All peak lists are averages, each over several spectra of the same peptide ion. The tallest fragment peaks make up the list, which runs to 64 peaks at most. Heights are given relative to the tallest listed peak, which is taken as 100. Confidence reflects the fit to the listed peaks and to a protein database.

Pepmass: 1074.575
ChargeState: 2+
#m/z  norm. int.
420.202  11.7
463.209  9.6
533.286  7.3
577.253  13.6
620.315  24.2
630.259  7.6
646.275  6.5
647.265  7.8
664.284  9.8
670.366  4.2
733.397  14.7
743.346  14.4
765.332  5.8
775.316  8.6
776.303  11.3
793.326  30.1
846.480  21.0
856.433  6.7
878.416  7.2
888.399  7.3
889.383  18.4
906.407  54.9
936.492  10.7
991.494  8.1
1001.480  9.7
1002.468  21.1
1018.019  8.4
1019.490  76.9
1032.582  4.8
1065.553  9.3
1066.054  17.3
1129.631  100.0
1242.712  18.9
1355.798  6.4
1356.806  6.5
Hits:
1. IYGENSELLPSVLLSLSGEK, probability 99%
Chemical formula: C96H158N22O33 | Calculated monoisotopic mass: 2147.1362 Da | Order not shown by the fragments: G3-E4, S11-V12, S17-K20
What each peak is: 420.20 -> y4, 463.21 -> b4, 533.29 -> y5, 577.25 -> b5, 620.32 -> y6, 646.28 -> b6-H2O, 664.28 -> b6, 733.40 -> y7, 765.33 -> a7, 775.32 -> b7-H2O, 776.30 -> b7-NH3, 793.33 -> b7, 846.48 -> y8, 878.42 -> a8, 888.40 -> b8-H2O, 889.38 -> b8-NH3, 906.41 -> b8, 936.49 -> y18 2+, 991.49 -> a9, 1001.48 -> b9-H2O, 1002.47 -> b9-NH3, 1018.02 -> y19 2+, 1019.49 -> b9, 1032.58 -> y10, 1065.55 -> p-H2O 2+, 1066.05 -> p-NH3 2+, 1129.63 -> y11, 1242.71 -> y12, 1355.80 -> y13, 1356.81 -> y13 iso1

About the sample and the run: This one is from Zea mays. Precursors were fragmented using CID.